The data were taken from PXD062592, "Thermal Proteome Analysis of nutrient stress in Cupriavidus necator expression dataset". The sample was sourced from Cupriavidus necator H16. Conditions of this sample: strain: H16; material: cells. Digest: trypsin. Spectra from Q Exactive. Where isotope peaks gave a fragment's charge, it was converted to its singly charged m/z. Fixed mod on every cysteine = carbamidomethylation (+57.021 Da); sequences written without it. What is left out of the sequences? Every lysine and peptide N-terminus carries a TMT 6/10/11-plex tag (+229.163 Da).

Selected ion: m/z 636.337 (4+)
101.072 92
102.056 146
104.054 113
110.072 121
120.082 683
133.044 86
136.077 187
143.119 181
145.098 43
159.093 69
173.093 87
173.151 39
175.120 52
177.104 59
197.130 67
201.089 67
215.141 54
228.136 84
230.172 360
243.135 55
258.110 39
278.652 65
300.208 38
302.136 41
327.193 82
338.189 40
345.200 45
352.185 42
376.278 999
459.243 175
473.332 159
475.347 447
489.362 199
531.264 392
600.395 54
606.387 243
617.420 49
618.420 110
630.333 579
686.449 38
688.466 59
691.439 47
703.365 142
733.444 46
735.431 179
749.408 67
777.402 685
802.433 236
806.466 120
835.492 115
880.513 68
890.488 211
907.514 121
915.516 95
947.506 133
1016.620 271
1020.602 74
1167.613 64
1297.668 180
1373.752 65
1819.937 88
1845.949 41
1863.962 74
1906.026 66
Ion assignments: 102.056 -> immonium E | 104.054 -> immonium M | 120.082 -> immonium F | 133.044 -> immonium C(cam) | 145.098 -> internal TA-CO | 173.093 -> internal TA | 197.130 -> internal LT-H2O | 201.089 -> internal AE | 215.141 -> internal LT | 228.136 -> internal AGV | 230.172 -> cleaved tag | 302.136 -> internal TAE | 345.200 -> b1 | 376.278 -> y1 | 475.347 -> y2 | 531.264 -> b3 | 606.387 -> y3 | 630.333 -> b4 | 735.431 -> y4 | 749.408 -> a5 | 777.402 -> b5 | 806.466 -> y5 | 890.488 -> b6 | 907.514 -> y6 | 947.506 -> b7 | 1020.602 -> y7
Sequence: DADVFLGCSTAGVLTAEMVK
Chance of being right: 0.99
Modified residues: only the fixed ones; Formula: C105[13C]8H186N24[15N]2O35S2; Calculated monoisotopic mass: 2541.3224 Da; Explained intensity: 63%; Bonds covered: 13 of 19; Protein match: Malic enzyme (NADP) (maeB, Q0KCX7); Protein positions: 271-290; Organism: Cupriavidus necator